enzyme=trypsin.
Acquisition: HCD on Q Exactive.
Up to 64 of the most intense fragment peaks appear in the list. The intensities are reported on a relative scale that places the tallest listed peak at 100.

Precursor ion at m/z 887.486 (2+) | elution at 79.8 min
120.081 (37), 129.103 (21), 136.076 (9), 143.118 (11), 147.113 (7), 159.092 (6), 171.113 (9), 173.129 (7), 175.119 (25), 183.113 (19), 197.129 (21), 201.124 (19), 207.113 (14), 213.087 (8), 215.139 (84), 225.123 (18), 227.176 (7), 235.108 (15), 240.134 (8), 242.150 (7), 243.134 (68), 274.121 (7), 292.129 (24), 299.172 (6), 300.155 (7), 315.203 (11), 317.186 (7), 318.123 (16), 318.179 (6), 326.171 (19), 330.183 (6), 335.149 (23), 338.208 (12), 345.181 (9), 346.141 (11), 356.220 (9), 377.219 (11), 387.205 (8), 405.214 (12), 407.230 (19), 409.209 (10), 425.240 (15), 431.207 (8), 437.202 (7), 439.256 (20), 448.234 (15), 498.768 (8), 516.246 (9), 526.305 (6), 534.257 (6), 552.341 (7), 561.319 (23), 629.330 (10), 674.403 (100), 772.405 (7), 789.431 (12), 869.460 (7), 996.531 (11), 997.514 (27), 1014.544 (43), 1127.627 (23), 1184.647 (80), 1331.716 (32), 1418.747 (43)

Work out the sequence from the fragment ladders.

Taking the precursor at m/z 887.486 with its charge of 2+, we get a neutral mass of 1772.957 Da.

y series from the C-terminal end, starting value H2O + H+ (19.018):
y1 175.119: +156.101 = R
y2 335.149: +160.030 = C(+57.02)
y3 448.234: +113.085 = L/I
y4 561.319: +113.085 = L/I
y5 674.403: +113.084 = L/I
y6 789.431: +115.028 = D
y8 1014.544: +225.113 = a gap, perhaps P + Q
y9 1127.627: +113.083 = L/I
y10 1184.647: +57.020 = G
y11 1331.716: +147.069 = F
y12 1418.747: +87.031 = S
Last y -> MH+ (whole peptide): 355.22 = a gap that this step does not resolve

b series | from N-terminus | start H+ (1.007):
b2 243.134: +242.127 = a gap, perhaps E + L/I, or K + N
b3 356.220: +113.086 = L/I

From these steps alone: [242.127 Da]LSFGL[225.113 Da]DLLLC(cam)R. I and L are not distinguished.

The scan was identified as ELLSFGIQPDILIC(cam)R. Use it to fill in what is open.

242.127 = EL (calculated 242.127)
225.113 = QP (calculated 225.111)
Calculated mass 1772.949 Da; observed 1772.957 Da.

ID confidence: 99%
Peak assignments: 120.081 (imm(F)) | 143.118 (GI-CO internal) | 171.113 (GI internal) | 173.129 (LS-CO internal) | 175.119 (y1) | 183.113 (LS-H2O internal) | 201.124 (LS internal) | 207.113 (SF-CO internal) | 213.087 (PD internal) | 215.139 (a2) | 225.123 (b2-H2O) | 227.176 (LL internal) | 235.108 (SF internal) | 242.150 (IQ internal) | 243.134 (b2) | 274.121 (IC(cam) internal) | 292.129 (SFG internal) | 299.172 (GIQ internal) | 318.123 (y2-NH3) | 318.179 (FGI internal) | 326.171 (PDI internal) | 335.149 (y2) | 338.208 (b3-H2O) | 356.220 (b3) | 387.205 (LIC(cam) internal) | 405.214 (LSFG internal) | 425.240 (b4-H2O) | 431.207 (y3-NH3) | 439.256 (PDIL internal) | 448.234 (y3) | 498.768 (y8-H2O++) | 552.341 (PDILI internal) | 561.319 (y4) | 629.330 (b6-H2O) | 674.403 (y5) | 772.405 (y6-NH3) | 789.431 (y6) | 869.460 (y7-NH3) | 996.531 (y8-H2O) | 997.514 (y8-NH3) | 1014.544 (y8) | 1127.627 (y9) | 1184.647 (y10) | 1331.716 (y11) | 1418.747 (y12)